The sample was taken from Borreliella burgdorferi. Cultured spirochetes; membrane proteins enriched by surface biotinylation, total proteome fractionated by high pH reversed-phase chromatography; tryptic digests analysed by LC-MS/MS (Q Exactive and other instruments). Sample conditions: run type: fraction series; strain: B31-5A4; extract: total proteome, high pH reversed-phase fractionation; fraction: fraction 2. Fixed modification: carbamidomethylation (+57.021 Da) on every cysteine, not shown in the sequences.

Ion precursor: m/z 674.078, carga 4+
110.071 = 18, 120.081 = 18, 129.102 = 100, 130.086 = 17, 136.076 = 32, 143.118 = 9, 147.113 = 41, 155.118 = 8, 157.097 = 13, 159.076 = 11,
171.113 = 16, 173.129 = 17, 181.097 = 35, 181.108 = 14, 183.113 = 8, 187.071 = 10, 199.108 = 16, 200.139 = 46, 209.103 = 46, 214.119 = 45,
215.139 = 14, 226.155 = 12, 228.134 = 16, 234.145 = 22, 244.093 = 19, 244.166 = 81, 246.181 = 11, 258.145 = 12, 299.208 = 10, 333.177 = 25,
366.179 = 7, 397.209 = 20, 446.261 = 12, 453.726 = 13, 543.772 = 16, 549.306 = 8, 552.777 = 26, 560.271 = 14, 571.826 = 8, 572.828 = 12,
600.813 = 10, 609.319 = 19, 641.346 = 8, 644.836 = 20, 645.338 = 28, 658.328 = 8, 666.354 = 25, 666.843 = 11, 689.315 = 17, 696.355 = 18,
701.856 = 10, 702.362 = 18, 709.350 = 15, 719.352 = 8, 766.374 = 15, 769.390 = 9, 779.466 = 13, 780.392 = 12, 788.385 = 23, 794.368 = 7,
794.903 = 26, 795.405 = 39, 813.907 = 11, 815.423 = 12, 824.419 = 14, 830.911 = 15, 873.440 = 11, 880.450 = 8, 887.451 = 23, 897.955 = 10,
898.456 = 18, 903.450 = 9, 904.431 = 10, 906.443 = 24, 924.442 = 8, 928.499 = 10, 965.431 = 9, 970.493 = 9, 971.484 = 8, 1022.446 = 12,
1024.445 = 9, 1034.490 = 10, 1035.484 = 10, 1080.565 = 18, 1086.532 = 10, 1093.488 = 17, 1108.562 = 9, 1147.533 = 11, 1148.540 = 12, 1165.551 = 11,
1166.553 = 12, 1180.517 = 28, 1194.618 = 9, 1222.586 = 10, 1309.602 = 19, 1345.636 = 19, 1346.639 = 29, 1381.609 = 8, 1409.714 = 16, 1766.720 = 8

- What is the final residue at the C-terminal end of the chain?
  Lysine [K].

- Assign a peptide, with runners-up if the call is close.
  HAPSRDEIPTLANEQM[Oxidation]VVEYYSK (near certain)

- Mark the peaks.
  147.11 → y(1)
234.15 → y(2)
397.21 → y(3)
199.11 → y(3)(2+)
560.27 → y(4)
689.32 → y(5)
788.39 → y(6)
887.45 → y(7)
1034.49 → y(8)
209.10 → b(2)
906.44 → b(8)
453.73 → b(8)(2+)
552.78 → b(10)(2+)
609.32 → b(11)(2+)
644.84 → b(12)(2+)
701.86 → b(13)(2+)
766.37 → b(14)(2+)
129.10 → y(1)-H2O
130.09 → y(1)-NH3
970.49 → y(8)-CH4SO
1086.53 → b(10)-H2O
543.77 → b(10)-H2O(2+)
181.11 → a(2)
110.07 → immonium H
136.08 → immonium Y
645.34 → b(12)(2+)+i
971.48 → y(8)-CH4SO+i
1035.48 → y(8)+i

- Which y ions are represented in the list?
  y1, y2, y3, y4, y5, y6, y7 and y8.

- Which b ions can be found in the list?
  b2, b8, b10, b11, b12, b13 and b14.

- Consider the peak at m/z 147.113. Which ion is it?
  Ion y(1) is the peak at m/z 147.113: the last residue (K), charge 1+.